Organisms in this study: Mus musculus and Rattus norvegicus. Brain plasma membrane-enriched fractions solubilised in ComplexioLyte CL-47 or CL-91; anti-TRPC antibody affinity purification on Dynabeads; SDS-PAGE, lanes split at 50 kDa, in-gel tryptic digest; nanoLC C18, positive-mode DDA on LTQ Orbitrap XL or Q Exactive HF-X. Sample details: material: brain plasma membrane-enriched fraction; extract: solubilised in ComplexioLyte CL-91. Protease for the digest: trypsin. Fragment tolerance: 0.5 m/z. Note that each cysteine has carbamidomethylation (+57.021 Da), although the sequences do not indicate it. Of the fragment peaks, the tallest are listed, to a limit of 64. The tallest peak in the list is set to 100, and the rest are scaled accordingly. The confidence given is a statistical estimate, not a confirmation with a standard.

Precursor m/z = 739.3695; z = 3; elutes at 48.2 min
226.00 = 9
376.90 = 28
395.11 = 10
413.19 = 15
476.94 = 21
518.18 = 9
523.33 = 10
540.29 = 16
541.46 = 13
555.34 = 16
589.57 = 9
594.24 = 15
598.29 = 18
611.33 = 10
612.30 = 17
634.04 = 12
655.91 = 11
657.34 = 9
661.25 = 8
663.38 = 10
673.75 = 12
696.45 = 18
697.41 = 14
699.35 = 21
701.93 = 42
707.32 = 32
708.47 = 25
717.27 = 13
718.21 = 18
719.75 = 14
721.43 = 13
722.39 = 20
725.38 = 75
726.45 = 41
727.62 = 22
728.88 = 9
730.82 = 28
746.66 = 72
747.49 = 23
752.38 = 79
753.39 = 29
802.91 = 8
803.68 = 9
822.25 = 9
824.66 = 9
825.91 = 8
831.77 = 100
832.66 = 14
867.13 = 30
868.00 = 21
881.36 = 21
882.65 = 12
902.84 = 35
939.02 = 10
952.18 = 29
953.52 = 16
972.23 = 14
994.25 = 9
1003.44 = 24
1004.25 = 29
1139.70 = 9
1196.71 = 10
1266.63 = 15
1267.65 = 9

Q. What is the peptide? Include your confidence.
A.
1) LPSDAAGIPQAGGEAEPHATAAGK: 0.99

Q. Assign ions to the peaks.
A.
831.77 → y18++
752.38 → y8
725.38 → b8
746.66 → y16++
701.93 → y23+++
726.45 → b8 isotope
902.84 → y20++
707.32 → b8-H2O
867.13 → y19++
753.39 → y8 isotope
376.90 → y8++
1003.44 → y22++ or b11-H2O
881.36 → y9
476.94 → y10++
598.29 → y13++
612.30 → b7
555.34 → b6
413.19 → b4
594.24 → b7-H2O
1266.63 → y14
634.04 → y14++
395.11 → b4-H2O
822.25 → b9
518.18 → y6
1267.65 → y14 isotope
802.91 → y17++

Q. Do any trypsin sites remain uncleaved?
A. No missed cleavages.

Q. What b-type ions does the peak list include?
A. b4, b6, b7, b8 and b9.

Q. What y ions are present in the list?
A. y6, y8, y9, y10, y13, y14, y16, y17, y18, y19, y20 and y23.

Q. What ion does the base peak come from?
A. m/z: 831.77 | Ion: y18++ | Description: the last 18 residues (GIPQAGGEAEPHATAAGK), charge 2+